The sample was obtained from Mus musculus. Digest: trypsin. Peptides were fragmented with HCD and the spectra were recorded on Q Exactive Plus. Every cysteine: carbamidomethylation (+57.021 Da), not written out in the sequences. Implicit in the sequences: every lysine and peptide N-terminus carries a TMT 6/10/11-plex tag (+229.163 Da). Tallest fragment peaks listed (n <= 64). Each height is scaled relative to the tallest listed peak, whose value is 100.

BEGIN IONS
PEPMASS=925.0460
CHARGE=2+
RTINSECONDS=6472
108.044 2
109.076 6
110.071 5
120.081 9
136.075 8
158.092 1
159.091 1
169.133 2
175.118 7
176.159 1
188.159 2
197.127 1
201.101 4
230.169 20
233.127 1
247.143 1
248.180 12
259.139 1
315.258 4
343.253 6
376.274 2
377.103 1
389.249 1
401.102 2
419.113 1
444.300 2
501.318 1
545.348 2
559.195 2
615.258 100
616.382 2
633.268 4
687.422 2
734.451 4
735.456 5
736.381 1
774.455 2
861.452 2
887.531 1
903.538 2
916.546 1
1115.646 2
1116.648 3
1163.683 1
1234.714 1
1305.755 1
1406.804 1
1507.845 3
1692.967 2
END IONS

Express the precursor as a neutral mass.
With 1.00728 as the proton mass, (m/z − 1.00728) × 2 = 1848.077 Da.

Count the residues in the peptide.
It contains 15 residues.

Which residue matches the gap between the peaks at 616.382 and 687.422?
The difference is 71.040, which corresponds to alanine (A), residue mass 71.037.

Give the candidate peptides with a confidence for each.
LTTAASLLDVFVLTR
Estimated probability: 0.99
Competing matches: none

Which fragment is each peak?
- F immonium, 120.081
- y1-NH3, 158.092
- y1, 175.118
- cleaved tag, 230.169
- y2-NH3, 259.139
- a1, 315.258
- b1, 343.253
- y3, 389.249
- b2, 444.300
- b3, 545.348
- b4, 616.382
- b5, 687.422
- y6, 734.451
- b6, 774.455
- b7, 887.531
- b9, 1115.646

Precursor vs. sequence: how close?
The theoretical m/z is 925.0534, which gives an error of -8.0 ppm.